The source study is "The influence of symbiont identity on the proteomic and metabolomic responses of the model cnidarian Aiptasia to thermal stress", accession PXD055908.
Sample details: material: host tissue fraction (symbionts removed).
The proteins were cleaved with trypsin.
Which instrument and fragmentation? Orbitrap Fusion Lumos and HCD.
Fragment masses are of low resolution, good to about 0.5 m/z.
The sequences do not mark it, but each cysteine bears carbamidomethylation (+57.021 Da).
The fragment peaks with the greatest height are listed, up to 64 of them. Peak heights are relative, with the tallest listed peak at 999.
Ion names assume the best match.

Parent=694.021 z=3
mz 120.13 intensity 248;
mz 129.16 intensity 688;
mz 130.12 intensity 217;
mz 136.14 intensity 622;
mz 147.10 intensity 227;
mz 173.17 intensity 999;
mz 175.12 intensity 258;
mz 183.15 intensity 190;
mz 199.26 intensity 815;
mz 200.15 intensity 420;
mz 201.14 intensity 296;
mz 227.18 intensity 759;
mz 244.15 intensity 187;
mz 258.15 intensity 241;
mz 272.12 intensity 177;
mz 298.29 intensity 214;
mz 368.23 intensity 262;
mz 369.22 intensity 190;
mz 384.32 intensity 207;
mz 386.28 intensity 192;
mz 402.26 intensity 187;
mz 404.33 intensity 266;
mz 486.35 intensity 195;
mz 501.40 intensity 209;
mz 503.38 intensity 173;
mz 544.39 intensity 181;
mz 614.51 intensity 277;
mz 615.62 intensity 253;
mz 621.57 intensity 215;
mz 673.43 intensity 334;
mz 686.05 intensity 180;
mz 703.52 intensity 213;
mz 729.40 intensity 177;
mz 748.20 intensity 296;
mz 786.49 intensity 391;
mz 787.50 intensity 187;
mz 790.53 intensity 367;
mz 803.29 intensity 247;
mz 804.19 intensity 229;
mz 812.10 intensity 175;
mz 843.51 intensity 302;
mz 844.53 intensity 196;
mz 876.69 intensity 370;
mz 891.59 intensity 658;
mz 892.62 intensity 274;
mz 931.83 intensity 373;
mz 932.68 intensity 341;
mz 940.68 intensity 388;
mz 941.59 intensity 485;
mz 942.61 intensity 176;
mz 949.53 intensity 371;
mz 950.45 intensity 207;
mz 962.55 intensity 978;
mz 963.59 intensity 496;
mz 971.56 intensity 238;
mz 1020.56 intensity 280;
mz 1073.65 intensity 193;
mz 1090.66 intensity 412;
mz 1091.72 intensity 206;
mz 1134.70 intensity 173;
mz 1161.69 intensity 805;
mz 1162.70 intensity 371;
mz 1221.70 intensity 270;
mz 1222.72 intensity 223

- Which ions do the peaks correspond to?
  [(136.14, "immonium Y"), (173.17, "a2"), (175.12, "y1"), (183.15, "b2-H2O"), (384.32, "y3-H2O"), (402.26, "y3"), (486.35, "y8(2+)"), (501.40, "y4"), (614.51, "y5"), (729.40, "y6"), (748.20, "y12(2+)"), (790.53, "b13(2+)"), (812.10, "y13(2+)"), (843.51, "y7"), (844.53, "y7 13C"), (876.69, "y14(2+)"), (940.68, "y15(2+)"), (971.56, "y8"), (1134.70, "y9"), (1221.70, "y10"), (1222.72, "y10 13C")]

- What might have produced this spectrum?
  SLQEQCLSYKNDLVNLR (secure, 99%)